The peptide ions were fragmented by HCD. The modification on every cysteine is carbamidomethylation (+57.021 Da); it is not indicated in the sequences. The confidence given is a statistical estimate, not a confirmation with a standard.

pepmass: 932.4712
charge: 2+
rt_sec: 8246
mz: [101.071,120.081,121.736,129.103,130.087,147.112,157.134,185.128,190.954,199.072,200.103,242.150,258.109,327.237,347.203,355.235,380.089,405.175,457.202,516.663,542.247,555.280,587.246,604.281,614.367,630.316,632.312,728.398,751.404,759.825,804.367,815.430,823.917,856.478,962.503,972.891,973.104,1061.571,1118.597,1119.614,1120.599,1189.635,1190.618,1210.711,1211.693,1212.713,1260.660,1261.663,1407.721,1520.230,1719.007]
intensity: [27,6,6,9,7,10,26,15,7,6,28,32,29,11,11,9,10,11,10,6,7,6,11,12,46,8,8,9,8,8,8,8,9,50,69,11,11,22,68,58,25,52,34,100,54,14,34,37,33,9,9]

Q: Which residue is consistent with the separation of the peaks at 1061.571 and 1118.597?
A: A difference of 57.026 is observed; it matches glycine (G), residue mass 57.021.

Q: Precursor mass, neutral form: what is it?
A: M = (m/z − 1.00728) × 2 = 1862.928 Da.

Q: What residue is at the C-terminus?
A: Alanine (A).

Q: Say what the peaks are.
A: {"101.071": "Q immonium", "120.081": "F immonium", "200.103": "b_2+", "347.203": "y_3+", "405.175": "int. QEF", "457.202": "b_4+", "587.246": "b_5-NH3+", "604.281": "b_5+", "614.367": "y_6+", "728.398": "y_7+", "815.430": "y_8+", "823.917": "y_16-H2O++", "962.503": "y_9+", "1061.571": "y_10+", "1118.597": "y_11+", "1189.635": "y_12+", "1260.660": "y_13+", "1261.663": "y_13+ iso1", "1407.721": "y_14+"}

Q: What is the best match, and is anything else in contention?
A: AQQEFAAGVFSNPAVRTA (99%)